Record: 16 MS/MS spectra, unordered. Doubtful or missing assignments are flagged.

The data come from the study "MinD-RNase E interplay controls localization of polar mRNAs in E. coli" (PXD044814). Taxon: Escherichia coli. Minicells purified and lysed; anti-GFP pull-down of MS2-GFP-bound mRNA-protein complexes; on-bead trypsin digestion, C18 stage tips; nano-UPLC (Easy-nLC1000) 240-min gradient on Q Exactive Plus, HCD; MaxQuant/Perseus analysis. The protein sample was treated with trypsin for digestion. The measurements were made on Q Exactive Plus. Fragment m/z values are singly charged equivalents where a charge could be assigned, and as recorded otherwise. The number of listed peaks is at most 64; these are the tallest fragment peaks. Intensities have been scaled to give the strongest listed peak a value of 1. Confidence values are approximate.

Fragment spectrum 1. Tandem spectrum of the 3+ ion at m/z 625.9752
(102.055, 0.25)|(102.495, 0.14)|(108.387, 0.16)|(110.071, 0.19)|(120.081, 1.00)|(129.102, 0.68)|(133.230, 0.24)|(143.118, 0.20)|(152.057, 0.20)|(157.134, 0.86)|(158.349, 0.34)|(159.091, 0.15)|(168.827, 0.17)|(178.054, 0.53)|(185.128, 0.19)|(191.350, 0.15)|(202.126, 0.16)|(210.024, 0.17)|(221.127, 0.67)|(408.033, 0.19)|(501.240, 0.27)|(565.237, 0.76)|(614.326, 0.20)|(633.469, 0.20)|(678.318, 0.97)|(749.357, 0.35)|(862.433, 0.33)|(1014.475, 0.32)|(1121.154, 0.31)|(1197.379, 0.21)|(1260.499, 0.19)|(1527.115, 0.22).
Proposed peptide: ALTEANGDIELAIENM[Oxidation]R
Confidence: 90%
Other contenders: none
Assignments:
  678.32 y5
  157.13 a2
  565.24 y4
  749.36 y6
  862.43 y7
  1014.48 b10
  501.24 y4-CH4SO
  102.06 imm E
  614.33 y5-CH4SO
  185.13 b2

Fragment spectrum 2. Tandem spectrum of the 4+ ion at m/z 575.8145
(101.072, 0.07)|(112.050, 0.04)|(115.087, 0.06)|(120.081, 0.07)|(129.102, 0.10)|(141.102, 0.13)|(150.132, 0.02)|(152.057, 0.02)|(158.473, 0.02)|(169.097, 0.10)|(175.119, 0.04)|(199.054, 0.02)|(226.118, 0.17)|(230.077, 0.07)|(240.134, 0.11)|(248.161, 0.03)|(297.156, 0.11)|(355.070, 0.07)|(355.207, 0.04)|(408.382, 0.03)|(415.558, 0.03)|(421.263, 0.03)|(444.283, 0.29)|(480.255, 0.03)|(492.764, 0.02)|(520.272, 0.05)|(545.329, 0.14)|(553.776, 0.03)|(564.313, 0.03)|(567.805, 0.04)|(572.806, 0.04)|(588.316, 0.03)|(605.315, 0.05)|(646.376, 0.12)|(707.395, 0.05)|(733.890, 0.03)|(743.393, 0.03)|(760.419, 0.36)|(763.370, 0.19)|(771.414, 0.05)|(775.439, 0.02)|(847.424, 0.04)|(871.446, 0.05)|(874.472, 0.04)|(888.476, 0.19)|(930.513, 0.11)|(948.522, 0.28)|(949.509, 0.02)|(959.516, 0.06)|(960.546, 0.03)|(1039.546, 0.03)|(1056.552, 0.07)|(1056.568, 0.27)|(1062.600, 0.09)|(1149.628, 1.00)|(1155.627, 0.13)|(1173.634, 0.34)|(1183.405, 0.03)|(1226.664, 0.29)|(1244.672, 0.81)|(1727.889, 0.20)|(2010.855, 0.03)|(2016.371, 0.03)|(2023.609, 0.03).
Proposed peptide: EKAPRPAPTPQAPAQNTTPVTK
Confidence: 90%
Other contenders: none
Assignments:
  1244.67 b12
  760.42 y7
  1173.63 b11
  444.28 y4
  1226.66 b12-H2O
  948.52 b9
  1056.57 y10
  888.48 y8
  226.12 PQ internal
  545.33 y5
  1155.63 b11-H2O
  141.10 AP-CO internal
  646.38 y6
  930.51 b9-H2O
  297.16 PQA internal
  240.13 b2-H2O
  129.10 y1-H2O
  169.10 AP internal
  101.07 imm Q
  959.52 y9
  871.45 y8-NH3
  520.27 y10-NH3++
  743.39 y7-NH3
  248.16 y2
  1039.55 y10-NH3
  415.56 b12+++
  480.26 y9++

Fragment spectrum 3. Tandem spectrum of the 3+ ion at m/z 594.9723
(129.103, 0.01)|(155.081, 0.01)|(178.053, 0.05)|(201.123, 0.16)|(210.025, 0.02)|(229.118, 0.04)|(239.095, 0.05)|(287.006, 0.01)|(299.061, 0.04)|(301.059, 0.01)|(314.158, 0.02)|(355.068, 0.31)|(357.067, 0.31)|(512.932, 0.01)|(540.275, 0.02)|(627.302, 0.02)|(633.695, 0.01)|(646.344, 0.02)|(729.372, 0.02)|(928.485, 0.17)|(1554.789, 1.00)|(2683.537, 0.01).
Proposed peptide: DLPGGTNLSPEFHGLTK
Confidence: 60%
Other contenders: none
Assignments:
  1554.79 y15
  928.49 y8
  201.12 a2
  229.12 b2
  540.28 PGGTNL internal
  729.37 y14++
  155.08 PG internal
  129.10 y1-H2O

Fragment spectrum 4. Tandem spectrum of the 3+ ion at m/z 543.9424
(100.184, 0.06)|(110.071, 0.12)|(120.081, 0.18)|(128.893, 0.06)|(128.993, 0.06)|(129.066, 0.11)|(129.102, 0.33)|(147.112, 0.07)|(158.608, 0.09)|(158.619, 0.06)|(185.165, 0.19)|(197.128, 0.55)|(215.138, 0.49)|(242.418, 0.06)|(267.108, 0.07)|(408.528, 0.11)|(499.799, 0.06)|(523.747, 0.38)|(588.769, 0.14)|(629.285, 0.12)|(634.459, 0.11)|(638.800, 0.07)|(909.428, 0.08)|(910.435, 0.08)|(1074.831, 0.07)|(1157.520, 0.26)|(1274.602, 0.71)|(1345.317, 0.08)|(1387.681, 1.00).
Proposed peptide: EILVEHYDNIEQK
Confidence: 90%
Other contenders: none
Assignments:
  1387.68 y11
  1274.60 y10
  215.14 a2
  523.75 y8++
  129.10 y1-H2O
  1157.52 y9-H2O
  629.29 y10-NH3++
  110.07 imm H
  910.44 y7 M+1
  909.43 y7
  147.11 y1
  267.11 EH internal

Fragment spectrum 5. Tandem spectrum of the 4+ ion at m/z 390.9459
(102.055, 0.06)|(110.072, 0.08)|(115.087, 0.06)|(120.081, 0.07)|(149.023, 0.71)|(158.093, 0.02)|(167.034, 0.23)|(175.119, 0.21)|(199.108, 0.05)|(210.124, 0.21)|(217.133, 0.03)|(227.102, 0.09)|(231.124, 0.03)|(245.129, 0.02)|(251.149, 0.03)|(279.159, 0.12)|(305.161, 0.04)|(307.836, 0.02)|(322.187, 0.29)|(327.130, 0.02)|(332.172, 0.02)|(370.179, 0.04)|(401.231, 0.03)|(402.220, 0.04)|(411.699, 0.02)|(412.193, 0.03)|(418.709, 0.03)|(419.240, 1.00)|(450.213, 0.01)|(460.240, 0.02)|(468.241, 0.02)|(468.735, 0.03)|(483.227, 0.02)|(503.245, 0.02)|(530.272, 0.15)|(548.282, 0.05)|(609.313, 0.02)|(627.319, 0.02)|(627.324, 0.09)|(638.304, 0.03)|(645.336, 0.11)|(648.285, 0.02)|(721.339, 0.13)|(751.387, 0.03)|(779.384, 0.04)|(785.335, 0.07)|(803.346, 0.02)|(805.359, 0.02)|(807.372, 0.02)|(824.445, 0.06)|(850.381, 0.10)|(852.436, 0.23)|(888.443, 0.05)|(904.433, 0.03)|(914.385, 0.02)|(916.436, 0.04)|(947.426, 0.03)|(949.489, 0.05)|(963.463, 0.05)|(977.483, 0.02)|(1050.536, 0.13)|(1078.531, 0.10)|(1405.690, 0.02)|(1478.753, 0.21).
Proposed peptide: M[Oxidation]ENFKHLPEPFR
Confidence: 99%
Other contenders: none
Assignments:
  419.24 y3
  322.19 y2
  852.44 b7-CH4SO
  210.12 y3++
  175.12 y1
  530.27 y4-H2O
  645.34 y5
  1078.53 b9-CH4SO
  627.32 y5-H2O
  227.10 PE internal
  110.07 imm H
  785.34 b6-H2O
  120.08 imm F
  102.06 imm E
  199.11 PE-CO internal
  949.49 b8-CH4SO
  888.44 a7
  548.28 y4
  305.16 y2-NH3
  916.44 b7
  217.13 PF-CO internal
  251.15 HL internal
  401.23 y3-H2O
  648.29 b5-H2O
  803.35 b6
  245.13 PF internal
  158.09 y1-NH3
  327.13 b3-CH4SO

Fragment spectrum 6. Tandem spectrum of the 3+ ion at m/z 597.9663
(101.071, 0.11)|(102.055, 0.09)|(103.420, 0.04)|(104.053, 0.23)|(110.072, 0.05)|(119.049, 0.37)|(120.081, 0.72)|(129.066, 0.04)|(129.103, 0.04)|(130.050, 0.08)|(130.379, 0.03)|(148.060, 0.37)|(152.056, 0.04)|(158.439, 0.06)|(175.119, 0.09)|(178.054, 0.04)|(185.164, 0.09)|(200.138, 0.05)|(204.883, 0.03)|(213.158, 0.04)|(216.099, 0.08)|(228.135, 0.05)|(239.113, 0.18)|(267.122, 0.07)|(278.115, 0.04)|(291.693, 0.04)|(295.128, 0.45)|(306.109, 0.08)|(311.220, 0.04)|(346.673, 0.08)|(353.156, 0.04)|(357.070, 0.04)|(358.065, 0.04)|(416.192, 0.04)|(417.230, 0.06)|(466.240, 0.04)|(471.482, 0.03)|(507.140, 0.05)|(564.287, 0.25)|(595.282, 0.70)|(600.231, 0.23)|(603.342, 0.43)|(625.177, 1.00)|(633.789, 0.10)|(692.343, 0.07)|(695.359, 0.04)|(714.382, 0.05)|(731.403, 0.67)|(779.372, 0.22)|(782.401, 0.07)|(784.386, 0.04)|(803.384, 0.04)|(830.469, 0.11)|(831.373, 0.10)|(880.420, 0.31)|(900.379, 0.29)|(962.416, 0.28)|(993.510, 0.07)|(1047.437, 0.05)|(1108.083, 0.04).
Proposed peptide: ERQTGMQMVQSVLER
Confidence: 90%
Other contenders: none
Assignments:
  731.40 y6
  603.34 y5
  962.42 b8
  104.05 imm M
  101.07 imm Q
  830.47 y7
  831.37 b7
  102.06 a1
  175.12 y1
  714.38 y6-NH3
  803.38 a7
  416.19 b7++

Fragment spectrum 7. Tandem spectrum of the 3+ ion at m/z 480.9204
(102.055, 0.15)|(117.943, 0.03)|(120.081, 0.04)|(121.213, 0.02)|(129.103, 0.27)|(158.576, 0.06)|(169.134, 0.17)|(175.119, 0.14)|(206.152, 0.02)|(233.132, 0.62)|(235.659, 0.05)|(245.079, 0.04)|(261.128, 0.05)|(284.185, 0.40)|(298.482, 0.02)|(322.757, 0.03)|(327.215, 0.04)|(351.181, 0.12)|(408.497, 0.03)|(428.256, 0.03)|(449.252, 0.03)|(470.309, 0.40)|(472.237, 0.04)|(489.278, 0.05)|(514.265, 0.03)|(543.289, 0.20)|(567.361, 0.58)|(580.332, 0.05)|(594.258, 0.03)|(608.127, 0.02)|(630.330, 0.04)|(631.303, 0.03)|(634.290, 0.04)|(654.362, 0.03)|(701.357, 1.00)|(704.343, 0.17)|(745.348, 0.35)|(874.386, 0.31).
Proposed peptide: RAVTDSDEPPVVR
Confidence: 99%
Other contenders: none
Assignments:
  567.36 y5
  284.19 y5++
  470.31 y4
  745.35 b7
  874.39 b8
  543.29 b5
  102.06 imm E
  175.12 y1
  235.66 y4++
  245.08 DE internal
  327.22 b3

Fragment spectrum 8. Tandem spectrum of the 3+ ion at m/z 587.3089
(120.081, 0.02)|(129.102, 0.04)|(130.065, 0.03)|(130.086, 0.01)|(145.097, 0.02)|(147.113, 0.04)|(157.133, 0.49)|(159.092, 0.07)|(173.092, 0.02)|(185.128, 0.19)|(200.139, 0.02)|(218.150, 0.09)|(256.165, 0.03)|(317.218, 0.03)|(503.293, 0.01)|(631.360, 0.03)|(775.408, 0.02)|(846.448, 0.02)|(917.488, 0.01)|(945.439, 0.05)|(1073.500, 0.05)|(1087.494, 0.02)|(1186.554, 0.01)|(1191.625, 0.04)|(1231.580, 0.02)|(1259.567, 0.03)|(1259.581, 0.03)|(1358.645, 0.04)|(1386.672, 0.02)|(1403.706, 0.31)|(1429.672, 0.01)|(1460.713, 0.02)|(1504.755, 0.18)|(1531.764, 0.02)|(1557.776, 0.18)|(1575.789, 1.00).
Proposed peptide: AIATPDRAAFDQWVAK
Confidence: 99%
Other contenders: none
Assignments:
  1575.79 y14
  157.13 a2
  1403.71 y12
  185.13 b2
  1504.76 y13
  1557.78 y14-H2O
  218.15 y2
  159.09 imm W
  129.10 y1-H2O
  147.11 y1
  1191.63 y10
  631.36 y5
  256.17 b3
  317.22 y3
  173.09 AT internal
  145.10 AT-CO internal
  1386.67 y12-NH3
  120.08 imm F
  200.14 y2-H2O
  130.09 y1-NH3
  503.29 y4

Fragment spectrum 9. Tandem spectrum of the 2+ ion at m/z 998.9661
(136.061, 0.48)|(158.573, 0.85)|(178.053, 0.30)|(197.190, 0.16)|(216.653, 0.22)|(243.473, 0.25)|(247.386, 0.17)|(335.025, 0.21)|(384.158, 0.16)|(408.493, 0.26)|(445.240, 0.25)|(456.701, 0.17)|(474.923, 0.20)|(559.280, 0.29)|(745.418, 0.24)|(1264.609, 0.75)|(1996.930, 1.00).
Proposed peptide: IGDGDQFSSGFVEVNPNSK
Confidence: 60%
Other contenders: none
Assignments:
  1996.93 prec
  1264.61 y12
  559.28 y5
  445.24 y4

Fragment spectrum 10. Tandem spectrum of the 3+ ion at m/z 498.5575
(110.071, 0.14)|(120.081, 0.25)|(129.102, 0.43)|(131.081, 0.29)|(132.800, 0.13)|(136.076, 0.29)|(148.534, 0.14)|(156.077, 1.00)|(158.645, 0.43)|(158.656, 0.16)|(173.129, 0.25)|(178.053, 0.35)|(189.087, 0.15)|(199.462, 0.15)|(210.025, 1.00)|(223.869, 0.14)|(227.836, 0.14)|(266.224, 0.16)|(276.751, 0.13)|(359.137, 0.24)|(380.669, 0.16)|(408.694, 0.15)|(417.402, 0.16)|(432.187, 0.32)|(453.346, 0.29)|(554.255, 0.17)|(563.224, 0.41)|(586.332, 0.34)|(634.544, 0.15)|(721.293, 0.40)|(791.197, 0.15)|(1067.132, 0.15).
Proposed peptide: ISNEESISAMFEH
Confidence: 90%
Other contenders: none
Assignments:
  156.08 y1
  563.22 y4
  721.29 y6
  432.19 y3
  173.13 a2
  120.08 imm F
  408.69 y7-H2O++
  110.07 imm H

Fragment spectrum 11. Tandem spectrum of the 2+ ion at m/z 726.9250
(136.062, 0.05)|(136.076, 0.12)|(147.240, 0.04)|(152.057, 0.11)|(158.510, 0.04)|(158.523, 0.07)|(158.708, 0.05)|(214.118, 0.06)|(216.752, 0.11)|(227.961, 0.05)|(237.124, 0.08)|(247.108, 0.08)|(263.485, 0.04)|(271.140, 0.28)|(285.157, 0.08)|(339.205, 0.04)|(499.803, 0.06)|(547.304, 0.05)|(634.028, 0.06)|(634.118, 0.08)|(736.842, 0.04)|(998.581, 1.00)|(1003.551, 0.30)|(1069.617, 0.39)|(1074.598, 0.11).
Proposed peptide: VNGIAPGAILTDALK
Confidence: 90%
Other contenders: none
Assignments:
  998.58 y10
  1069.62 y11
  271.14 b3
  285.16 NGI internal
  499.80 y10++
  214.12 b2
  547.30 y5

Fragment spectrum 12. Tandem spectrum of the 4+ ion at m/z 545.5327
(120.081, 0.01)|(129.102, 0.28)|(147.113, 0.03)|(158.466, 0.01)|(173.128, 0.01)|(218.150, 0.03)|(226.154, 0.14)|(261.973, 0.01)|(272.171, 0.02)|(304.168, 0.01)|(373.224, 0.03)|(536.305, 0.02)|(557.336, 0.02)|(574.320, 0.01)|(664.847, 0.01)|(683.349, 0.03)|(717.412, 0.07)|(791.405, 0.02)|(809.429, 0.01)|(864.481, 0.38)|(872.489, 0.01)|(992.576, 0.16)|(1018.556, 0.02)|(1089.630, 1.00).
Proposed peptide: RFPGSDVIIHQDPC[Carbamidomethyl]SVVPR
Confidence: 60%
Other contenders: none
Assignments:
  683.35 b12++
  272.17 y2
  557.34 y5
  120.08 imm F

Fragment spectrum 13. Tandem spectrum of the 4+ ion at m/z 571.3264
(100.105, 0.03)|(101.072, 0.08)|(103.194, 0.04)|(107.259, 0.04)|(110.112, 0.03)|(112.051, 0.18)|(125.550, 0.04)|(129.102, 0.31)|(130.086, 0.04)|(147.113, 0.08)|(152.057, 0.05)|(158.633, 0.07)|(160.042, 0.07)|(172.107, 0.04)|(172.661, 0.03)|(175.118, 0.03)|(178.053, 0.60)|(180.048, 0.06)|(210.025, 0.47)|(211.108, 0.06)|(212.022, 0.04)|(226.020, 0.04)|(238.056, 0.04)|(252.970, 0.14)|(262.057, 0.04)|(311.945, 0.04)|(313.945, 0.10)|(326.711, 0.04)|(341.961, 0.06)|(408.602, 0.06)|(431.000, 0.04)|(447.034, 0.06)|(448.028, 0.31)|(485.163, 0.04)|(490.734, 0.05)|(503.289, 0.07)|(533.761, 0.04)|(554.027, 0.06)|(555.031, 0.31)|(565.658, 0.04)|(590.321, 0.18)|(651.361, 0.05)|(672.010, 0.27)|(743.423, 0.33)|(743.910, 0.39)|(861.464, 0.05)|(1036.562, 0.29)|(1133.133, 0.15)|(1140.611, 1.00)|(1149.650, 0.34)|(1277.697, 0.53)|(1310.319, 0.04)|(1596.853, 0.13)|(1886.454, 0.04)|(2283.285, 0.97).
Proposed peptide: RRQLQQPEIQPNAAHLALAK
Confidence: 90%
Other contenders: none
Assignments:
  1277.70 b10
  1149.65 b9
  129.10 y1-H2O
  1036.56 b8
  147.11 y1
  101.07 imm Q
  503.29 y10++
  651.36 b17+++
  326.71 y6++
  130.09 y1-NH3

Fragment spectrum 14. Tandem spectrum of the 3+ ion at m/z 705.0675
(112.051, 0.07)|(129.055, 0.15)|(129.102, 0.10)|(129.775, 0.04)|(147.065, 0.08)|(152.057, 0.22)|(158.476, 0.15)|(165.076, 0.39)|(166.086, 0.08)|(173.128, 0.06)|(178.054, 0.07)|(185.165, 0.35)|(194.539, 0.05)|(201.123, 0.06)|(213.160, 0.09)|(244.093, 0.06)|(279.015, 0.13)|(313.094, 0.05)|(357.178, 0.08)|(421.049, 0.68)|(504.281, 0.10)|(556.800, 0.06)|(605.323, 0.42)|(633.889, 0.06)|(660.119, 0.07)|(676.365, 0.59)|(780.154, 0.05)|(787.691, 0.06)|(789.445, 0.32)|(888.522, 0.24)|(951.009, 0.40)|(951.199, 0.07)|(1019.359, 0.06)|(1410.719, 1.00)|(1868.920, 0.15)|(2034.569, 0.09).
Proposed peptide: VINELTEKQGIVLATGGGSVK
Confidence: 90%
Other contenders: none
Assignments:
  676.37 y8
  605.32 y7
  951.01 y19++
  185.17 a2
  789.45 y9
  888.52 y10
  129.10 y1-H2O
  504.28 y6
  213.16 b2
  357.18 INE internal
  556.80 b10++

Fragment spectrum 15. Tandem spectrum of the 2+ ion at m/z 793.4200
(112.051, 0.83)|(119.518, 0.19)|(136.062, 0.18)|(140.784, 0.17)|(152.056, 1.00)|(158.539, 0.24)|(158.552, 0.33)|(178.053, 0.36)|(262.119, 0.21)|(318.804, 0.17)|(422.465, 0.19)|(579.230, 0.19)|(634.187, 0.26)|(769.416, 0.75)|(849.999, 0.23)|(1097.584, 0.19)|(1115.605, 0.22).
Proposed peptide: FNVQPLGIEVNGNGK
Confidence: 60%
Other contenders: none
Assignments:
  262.12 b2
  1097.58 b10

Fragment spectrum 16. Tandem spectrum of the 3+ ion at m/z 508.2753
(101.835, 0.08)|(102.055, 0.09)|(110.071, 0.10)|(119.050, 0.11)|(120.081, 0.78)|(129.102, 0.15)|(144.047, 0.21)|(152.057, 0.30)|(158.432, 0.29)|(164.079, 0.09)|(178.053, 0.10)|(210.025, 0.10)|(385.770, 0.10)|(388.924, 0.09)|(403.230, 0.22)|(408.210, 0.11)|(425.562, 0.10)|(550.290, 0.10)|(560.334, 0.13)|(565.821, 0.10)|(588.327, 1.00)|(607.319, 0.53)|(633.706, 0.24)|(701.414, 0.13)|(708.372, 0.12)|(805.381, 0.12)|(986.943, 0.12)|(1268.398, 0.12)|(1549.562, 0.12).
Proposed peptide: NRVAFINTGFLDR
Confidence: 99%
Other contenders: none
Assignments:
  588.33 b5
  120.08 imm F
  607.32 y5
  403.23 y3
  560.33 a5
  701.41 b6
  708.37 y6
  805.38 y7-NH3
  550.29 y4